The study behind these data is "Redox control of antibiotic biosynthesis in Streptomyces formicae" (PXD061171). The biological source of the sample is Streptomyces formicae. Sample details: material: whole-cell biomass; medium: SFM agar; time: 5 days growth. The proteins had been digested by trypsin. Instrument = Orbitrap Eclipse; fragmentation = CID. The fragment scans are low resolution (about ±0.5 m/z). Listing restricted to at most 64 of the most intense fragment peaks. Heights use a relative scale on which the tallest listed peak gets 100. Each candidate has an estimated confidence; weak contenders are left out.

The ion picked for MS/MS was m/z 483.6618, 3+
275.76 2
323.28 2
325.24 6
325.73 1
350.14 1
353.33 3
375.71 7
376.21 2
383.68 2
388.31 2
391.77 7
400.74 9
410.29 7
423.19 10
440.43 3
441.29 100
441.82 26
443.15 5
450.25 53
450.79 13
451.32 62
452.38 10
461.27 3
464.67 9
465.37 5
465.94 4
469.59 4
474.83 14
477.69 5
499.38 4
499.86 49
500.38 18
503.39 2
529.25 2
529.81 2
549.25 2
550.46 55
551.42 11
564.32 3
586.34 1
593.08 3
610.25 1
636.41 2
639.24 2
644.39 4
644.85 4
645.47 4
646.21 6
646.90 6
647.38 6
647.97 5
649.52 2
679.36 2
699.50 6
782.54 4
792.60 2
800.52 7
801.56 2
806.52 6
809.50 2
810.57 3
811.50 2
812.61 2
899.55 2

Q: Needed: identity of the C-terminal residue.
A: K, lysine.

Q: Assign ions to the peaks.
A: y1 (451.32), y2 (550.46), b2 (503.39), b4 (699.50), b5 (800.52), b5^2 (400.74), b6^2 (450.25), b7^2 (499.86), b6-18^2 (441.29), y1+i (452.38), y2+i (551.42), b5+i (801.56)

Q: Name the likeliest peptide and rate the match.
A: [TMTpro]-VVPVTVVK[TMTpro] 99%

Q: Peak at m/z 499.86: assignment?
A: The peak at m/z 499.86 is b7^2: the first 7 residues (VVPVTVV), charge 2+.

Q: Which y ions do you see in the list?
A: y1 and y2.

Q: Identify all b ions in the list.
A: b2, b4, b5, b6 and b7.

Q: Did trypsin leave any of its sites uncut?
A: None were missed.